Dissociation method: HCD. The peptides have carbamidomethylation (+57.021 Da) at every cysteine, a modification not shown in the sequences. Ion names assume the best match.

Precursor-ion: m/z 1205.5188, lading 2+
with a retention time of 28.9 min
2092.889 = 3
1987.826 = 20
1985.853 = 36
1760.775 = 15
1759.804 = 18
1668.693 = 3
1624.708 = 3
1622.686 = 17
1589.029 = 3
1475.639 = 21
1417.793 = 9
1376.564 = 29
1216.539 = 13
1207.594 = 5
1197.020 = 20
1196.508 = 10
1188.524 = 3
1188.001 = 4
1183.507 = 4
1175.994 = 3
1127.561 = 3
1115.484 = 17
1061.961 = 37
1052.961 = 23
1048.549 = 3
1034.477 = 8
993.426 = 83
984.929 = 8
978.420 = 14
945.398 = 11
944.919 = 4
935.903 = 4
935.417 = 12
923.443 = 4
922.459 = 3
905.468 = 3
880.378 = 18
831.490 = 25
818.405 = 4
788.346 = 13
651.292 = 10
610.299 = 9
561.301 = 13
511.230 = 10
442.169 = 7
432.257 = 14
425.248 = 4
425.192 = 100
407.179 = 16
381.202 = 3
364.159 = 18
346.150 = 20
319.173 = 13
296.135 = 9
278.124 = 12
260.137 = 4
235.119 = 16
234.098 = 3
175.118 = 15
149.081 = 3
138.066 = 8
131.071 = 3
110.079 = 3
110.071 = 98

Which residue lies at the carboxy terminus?
It is arginine (R).

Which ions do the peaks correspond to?
175.118 (y1 +R), 319.173 (y3 +GS), 432.257 (y4 +I), 561.301 (y5 +E), 818.405 (y7 +QE), 978.420 (y8 +C), 1115.484 (y9 +H), 1216.539 (y10 +T), 1376.564 (y11 +C), 1475.639 (y12 +V), 1622.686 (y13 +F), 880.378 (y14 2+ +H), 944.919 (y15 2+ +E), 1985.853 (y16 +P), 993.426 (y16 2+), 1061.961 (y17 2+ +H), 425.192 (b3 +TWH), 651.292 (b5 +PE), 788.346 (b6 +H), 935.417 (b7 +F), 1034.477 (b8 +V), 935.903 (y15-H2O 2+), 984.929 (y16-NH3 2+), 1052.961 (y17-H2O 2+), 407.179 (b3-H2O), 260.137 (a2), 1196.508 (precursor-H2O 2+), 1197.020 (precursor-NH3 2+), 235.119 (internal HP), 346.150 (internal HPE-H2O), 364.159 (internal HPE), 511.230 (internal PEHF), 610.299 (internal PEHFV), 110.071 (imm(H))

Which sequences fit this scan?
1. TWHPEHFVCTHCQEEIGSR 0.99